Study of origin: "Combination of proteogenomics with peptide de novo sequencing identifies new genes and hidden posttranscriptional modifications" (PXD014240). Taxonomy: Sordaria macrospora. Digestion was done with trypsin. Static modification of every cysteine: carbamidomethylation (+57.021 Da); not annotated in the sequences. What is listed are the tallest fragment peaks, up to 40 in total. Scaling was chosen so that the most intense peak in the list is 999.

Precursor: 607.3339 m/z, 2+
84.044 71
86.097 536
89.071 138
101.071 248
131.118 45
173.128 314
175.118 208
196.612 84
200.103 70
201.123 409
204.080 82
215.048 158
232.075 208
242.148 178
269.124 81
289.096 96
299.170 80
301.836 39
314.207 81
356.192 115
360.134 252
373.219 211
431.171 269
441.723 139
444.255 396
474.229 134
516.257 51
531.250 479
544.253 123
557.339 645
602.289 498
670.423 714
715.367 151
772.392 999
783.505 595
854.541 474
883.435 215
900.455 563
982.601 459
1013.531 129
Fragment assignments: 175.118 is y_1 +R | 474.229 is y_4 +PSD | 531.250 is y_5 +G | 602.289 is y_6 +A | 715.367 is y_7 +L | 772.392 is y_8 +G | 900.455 is y_9 +Q | 1013.531 is y_10 +I | 201.123 is b_2 +SL | 314.207 is b_3 +I | 441.723 is y_9-H2O^2 | 173.128 is a_2 | 242.148 is internal IQ | 299.170 is internal IQG | 84.044 is imm Q-NH3 | 86.097 is imm L/I | 101.071 is imm Q
Top candidate: SLIQGLAGPSDR [probable]
Modifications: none; Backbone bonds with an ion: 8 of 11; Protein: Non-repetitive nucleoporin (SMACR_01145, A0A8S8ZP08); Species: Sordaria macrospora
Looks chimeric with: ACQALILAPTR [z=2] - 232.075 is b_2 | 360.134 is b_3 | 373.219 is y_3 | 431.171 is b_4 | 444.255 is y_4 | 544.253 is b_5 | 557.339 is y_5 | 670.423 is y_6 | 783.505 is y_7 | 854.541 is y_8 | 982.601 is y_9